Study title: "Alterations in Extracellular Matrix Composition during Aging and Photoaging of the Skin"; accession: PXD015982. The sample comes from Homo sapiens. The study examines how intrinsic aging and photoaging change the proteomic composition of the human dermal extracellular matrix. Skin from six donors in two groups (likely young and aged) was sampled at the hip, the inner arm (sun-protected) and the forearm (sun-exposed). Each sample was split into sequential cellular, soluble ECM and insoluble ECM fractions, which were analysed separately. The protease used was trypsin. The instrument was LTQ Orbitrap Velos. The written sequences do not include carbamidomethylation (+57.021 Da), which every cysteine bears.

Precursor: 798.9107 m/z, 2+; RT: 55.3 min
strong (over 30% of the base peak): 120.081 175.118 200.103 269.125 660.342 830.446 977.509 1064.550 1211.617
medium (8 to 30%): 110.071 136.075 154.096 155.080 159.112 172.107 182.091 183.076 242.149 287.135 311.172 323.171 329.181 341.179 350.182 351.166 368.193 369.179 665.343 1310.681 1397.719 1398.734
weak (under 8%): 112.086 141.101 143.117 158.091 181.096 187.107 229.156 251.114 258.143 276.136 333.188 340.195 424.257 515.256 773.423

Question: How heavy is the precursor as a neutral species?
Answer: Taking the proton mass 1.00728 off the m/z and then multiplying by 2 gives 1595.807 Da.

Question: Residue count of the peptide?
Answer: It has 16 residues.

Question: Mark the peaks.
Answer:
y(11)	1064.550
y(9)	830.446
y(12)	1211.617
y(7)	660.342
y(10)	977.509
imm(F)	120.081
b(2)	200.103
b(3)-H2O	269.125
y(1)	175.118
y(14) isotope	1398.734
a(2)	172.107
b(2)-H2O	182.091
b(4)-H2O	368.193
y(14)	1397.719
b(3)	287.135
b(2)-NH3	183.076
y(13)	1310.681
b(4)-NH3	369.179
internal SV-CO	159.112
internal LGA	242.149
internal ASV	258.143
y(8)	773.423
b(5)-H2O	515.256
y(3)	333.188
internal SV	187.107
y(1)-NH3	158.091
imm(R-NH3)	112.086

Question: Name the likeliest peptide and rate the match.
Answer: QASVFSFGLGAQAASR (very high)

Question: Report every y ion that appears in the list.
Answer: y1, y3, y7, y8, y9, y10, y11, y12, y13 and y14.